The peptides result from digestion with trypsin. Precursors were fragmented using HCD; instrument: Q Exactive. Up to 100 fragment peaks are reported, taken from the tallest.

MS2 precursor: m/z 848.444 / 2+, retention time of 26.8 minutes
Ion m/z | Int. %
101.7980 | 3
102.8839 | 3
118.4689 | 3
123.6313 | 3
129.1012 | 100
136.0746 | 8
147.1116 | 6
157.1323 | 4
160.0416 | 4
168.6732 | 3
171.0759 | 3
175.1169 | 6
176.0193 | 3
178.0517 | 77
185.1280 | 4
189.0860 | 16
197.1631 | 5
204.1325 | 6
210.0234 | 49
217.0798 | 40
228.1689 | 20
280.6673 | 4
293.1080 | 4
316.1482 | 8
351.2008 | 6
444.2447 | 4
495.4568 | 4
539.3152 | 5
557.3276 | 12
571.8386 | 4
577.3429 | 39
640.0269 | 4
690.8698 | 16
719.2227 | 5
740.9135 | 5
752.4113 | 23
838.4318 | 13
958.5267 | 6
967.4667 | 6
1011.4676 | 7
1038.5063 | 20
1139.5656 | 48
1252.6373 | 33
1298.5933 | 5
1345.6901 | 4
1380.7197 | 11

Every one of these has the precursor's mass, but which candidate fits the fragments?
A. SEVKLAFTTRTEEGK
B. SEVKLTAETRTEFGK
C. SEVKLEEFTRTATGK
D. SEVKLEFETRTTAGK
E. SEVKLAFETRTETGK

B, sequence SEVKLTAETRTEFGK. The number of matched b and y ions is 9 for A, 14 for B, 9 for C, 9 for D and 9 for E.

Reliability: 99%
Fragment ions: 147.11 is y1+; 204.13 is y2+; 351.20 is y3+; 838.43 is y7+; 967.47 is y8+; 1038.51 is y9+; 1139.57 is y10+; 1252.64 is y11+; 1380.72 is y12+; 690.87 is y12++; 217.08 is b2+; 316.15 is b3+; 444.24 is b4+; 557.33 is b5+; 1345.69 is b12+; 129.10 is y1-H2O+; 539.32 is b5-H2O+; 189.09 is a2+